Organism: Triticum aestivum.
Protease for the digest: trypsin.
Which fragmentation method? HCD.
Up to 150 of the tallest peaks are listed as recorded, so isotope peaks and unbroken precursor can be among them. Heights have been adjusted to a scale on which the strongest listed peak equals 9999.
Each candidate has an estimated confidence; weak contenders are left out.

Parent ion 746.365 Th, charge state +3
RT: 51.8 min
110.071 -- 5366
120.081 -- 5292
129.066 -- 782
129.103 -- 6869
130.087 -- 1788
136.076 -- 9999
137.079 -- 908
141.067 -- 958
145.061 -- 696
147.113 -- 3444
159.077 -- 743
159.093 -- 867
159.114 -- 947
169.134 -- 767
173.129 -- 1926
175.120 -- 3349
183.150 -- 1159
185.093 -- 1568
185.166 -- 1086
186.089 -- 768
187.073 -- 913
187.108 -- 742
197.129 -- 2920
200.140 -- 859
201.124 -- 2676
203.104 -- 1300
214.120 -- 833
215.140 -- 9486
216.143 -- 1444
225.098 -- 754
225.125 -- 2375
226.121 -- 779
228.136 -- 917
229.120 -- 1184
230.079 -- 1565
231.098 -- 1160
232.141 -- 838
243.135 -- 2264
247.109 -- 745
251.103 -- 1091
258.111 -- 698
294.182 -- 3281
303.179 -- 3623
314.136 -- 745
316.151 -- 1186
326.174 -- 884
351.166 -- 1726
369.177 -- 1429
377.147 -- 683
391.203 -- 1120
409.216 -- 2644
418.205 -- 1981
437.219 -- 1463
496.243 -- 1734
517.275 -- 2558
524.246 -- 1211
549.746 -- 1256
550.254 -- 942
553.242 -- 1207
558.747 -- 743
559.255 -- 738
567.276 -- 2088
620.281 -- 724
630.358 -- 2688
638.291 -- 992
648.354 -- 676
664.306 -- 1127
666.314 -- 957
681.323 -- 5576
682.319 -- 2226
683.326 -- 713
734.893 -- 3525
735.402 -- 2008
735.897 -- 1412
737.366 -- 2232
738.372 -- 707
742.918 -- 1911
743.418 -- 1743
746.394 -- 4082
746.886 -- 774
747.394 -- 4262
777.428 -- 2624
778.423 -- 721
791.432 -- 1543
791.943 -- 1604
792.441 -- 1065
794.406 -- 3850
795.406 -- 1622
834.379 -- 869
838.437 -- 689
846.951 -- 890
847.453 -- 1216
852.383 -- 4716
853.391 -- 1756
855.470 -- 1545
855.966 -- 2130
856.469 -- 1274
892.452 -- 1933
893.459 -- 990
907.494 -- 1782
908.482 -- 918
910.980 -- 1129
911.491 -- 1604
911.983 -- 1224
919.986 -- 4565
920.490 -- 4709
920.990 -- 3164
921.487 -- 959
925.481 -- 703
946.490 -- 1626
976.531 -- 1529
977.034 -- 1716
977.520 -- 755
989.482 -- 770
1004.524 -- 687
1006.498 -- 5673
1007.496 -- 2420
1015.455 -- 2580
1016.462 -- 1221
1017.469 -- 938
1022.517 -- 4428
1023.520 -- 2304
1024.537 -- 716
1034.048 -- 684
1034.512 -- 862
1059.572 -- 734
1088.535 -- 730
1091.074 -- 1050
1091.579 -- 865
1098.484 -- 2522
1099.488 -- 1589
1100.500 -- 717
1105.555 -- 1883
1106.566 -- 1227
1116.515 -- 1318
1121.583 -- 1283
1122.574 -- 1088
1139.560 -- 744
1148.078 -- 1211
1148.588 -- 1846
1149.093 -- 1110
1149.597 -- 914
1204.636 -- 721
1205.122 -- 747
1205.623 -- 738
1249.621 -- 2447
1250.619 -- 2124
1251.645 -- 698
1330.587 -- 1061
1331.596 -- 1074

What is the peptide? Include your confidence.
GEIHSNVDYTVDLLNASDFK 99%

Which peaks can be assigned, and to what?
imm H at 110.071 | imm F at 120.081 | y1-H2O at 129.103 | y1-NH3 at 130.087 | imm Y at 136.076 | imm Y M+1 at 137.079 | y1 at 147.113 | a2 at 159.077 | internal TV-CO at 173.129 | internal NA at 186.089 | b2 at 187.073 | internal LN-CO at 200.140 | internal TV at 201.124 | internal NV at 214.120 | internal EI-CO at 215.140 | internal EI-CO M+1 at 216.143 | internal HS at 225.098 | internal EI-H2O at 225.125 | internal LN at 228.136 | internal DL at 229.120 | internal EI at 243.135 | y2 at 294.182 | internal TVD at 316.151 | b7^2+ at 369.177 | y3-H2O at 391.203 | y3 at 409.216 | b4 at 437.219 | y4 at 496.243 | b5 at 524.246 | b10-H2O^2+ at 549.746 | b10^2+ at 558.747 | b10^2+ M+1 at 559.255 | y5 at 567.276 | b6-H2O at 620.281 | b6 at 638.291 | y6-NH3 at 664.306 | y6 at 681.323 | b7 at 737.366 | b7 M+1 at 738.372 | y7 at 794.406 | y7 M+1 at 795.406 | b8-H2O at 834.379 | b8 at 852.383 | b8 M+1 at 853.391 | y8 at 907.494 | y9-H2O at 1004.524 | b9 at 1015.455 | b9 M+1 at 1016.462 | b9 M+2 at 1017.469 | y9 at 1022.517 | y9 M+1 at 1023.520 | b10-H2O at 1098.484 | b10-H2O M+1 at 1099.488 | b10-H2O M+2 at 1100.500 | b10 at 1116.515 | y10 at 1121.583 | y11-H2O at 1204.636 | b12 at 1330.587 | b12 M+1 at 1331.596

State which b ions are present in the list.
b2, b4, b5, b6, b7, b8, b9, b10 and b12.

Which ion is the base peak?
Ion imm Y is the peak at m/z 136.076: the immonium ion of tyrosine.

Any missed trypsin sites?
There are none.